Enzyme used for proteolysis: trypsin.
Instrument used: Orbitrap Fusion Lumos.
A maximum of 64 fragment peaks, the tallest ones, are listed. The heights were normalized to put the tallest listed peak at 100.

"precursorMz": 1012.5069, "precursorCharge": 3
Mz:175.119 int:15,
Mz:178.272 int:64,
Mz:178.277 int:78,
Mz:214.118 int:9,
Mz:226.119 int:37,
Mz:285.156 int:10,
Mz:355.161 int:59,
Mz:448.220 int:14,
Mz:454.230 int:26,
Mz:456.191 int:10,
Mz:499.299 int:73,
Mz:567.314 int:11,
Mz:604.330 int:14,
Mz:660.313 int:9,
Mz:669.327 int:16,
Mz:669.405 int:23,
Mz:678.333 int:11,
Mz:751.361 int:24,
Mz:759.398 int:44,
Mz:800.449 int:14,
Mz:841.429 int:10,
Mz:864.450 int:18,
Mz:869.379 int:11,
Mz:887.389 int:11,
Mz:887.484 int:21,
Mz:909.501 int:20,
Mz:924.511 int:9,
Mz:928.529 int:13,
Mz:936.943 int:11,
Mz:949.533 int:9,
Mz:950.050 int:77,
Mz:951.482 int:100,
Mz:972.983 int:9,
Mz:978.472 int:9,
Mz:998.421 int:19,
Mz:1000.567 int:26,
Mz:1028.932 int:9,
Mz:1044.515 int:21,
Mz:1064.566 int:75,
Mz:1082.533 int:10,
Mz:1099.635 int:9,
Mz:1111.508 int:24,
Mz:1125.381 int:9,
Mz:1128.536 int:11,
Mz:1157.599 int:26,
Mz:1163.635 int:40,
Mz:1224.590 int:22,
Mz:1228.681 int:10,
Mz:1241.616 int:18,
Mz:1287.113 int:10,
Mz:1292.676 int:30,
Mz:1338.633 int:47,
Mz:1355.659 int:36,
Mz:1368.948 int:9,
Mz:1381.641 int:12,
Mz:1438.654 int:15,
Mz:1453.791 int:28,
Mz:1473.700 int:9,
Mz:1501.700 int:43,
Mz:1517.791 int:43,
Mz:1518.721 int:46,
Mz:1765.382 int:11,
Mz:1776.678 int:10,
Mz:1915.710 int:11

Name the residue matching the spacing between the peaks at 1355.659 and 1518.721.
The gap amounts to 163.062; the matching residue is tyrosine (Y) at residue mass 163.063.

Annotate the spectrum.
604.330: y5, 751.361: y6, 864.450: y7, 951.482: y8, 1064.566: y9, 1163.635: y10, 1292.676: y11, 1517.791: y13, 759.398: y13(2+), 887.389: b7, 1128.536: b9, 1241.616: b10, 1355.659: b11, 678.333: b11(2+), 1518.721: b12, 936.943: b15(2+), 800.449: y7-CH4SO, 887.484: y8-CH4SO, 1000.567: y9-CH4SO, 1099.635: y10-CH4SO, 1228.681: y11-CH4SO, 1453.791: y13-CH4SO, 869.379: b7-H2O, 998.421: b8-NH3, 1111.508: b9-NH3, 1224.590: b10-NH3, 1338.633: b11-NH3, 669.327: b11-H2O(2+), 1501.700: b12-NH3, 226.119: PQ internal, 355.161: PQE internal, 454.230: PQEV internal, 567.314: PQEVI internal

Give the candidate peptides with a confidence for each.
QTEDLYHQLLNYPQEVISIM(ox)DQTIK
Est. probability: 99%

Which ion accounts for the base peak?
m/z: 951.482 | Ion: y8 | Description: the last 8 residues (SIMDQTIK), charge 1+

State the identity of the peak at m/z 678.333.
The ion at m/z 678.333 is b11(2+), corresponding to the first 11 residues (QTEDLYHQLLN), charge 2+.

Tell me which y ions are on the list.
y5, y6, y7, y8, y9, y10, y11 and y13.